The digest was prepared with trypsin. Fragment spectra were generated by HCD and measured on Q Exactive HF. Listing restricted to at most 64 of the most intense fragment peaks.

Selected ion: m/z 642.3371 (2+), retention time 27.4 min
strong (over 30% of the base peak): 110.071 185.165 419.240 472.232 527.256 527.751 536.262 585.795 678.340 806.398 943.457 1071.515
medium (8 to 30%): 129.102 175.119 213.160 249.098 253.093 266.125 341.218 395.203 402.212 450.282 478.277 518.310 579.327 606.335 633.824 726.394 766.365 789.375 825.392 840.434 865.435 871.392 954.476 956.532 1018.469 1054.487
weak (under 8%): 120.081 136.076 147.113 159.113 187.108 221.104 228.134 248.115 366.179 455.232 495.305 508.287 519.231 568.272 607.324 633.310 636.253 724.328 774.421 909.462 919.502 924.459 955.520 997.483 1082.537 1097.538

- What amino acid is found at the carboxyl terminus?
  R (arginine).

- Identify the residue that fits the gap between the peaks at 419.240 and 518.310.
  The residue mass of valine (V) is 99.068, which matches the gap of 99.070.

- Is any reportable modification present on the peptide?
  Yes, list carbamidomethylation on C6.

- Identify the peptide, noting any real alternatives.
  IVQHQC[+57.0215]VPFR
Match probability: 99%

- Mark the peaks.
  Imm-H (110.071), Imm-F (120.081), y1 (175.119), a2 (185.165), b2 (213.160), int(VQ) (228.134), int(QH) (266.125), b3 (341.218), y3-NH3 (402.212), y3 (419.240), a4 (450.282), y7 2+ (472.232), b4 (478.277), y4 (518.310), y8-NH3 2+ (527.751), y8 2+ (536.262), y9 2+ (585.795), b5 (606.335), prec-NH3 2+ (633.824), y5 (678.340), b6 (766.365), y6-NH3 (789.375), y6 (806.398), b7 (865.435), y7 (943.457), y8-NH3 (1054.487), y8 (1071.515)

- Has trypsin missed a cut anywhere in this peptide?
  There are none.

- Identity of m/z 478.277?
  The ion b4 accounts for m/z 478.277: the first 4 residues (IVQH), charge 1+.